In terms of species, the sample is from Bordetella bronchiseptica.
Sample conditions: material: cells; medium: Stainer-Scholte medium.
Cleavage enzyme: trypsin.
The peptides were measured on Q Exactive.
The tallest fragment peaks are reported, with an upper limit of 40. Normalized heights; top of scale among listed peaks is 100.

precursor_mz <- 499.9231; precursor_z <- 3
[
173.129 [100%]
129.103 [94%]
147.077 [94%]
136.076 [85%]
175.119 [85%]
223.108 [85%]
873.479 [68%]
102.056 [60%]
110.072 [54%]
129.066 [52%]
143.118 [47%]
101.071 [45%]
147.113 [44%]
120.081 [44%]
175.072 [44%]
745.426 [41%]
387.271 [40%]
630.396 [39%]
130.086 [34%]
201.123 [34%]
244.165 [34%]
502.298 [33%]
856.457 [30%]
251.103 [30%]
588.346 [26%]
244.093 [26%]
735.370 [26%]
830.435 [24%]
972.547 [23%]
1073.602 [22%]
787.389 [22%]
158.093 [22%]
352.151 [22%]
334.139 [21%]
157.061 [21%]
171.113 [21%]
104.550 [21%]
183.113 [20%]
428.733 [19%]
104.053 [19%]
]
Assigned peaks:
175.119 y1
387.271 y3
502.298 y4
630.396 y5
745.426 y6
873.479 y7
972.547 y8
1073.602 y9
175.072 b2
158.093 y1-NH3
856.457 y7-NH3
428.733 y7-NH3++
157.061 b2-H2O
244.093 b3-H2O
147.077 a2
173.129 int(TV-CO)
183.113 int(TV-H2O)
201.123 int(TV)
223.108 int(SY-CO)
251.103 int(SY)
334.139 int(SYT-H2O)
352.151 int(SYT)
101.071 immonium Q
136.076 immonium Y
Likeliest peptide: SSSYTVQDKDVLR
Confidence: almost certain, 99%
Formula: C63H104N18O24 | Calculated monoisotopic mass: 1496.7471 Da | Error: +0.3 ppm | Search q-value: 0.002 | From protein: Class II aldolase/adducin N-terminal domain protein (L490_2900, A0ABR4RC29) | Observed mass: 1496.747 Da | Residues the ladder does not order: S3-Y4, V11-L12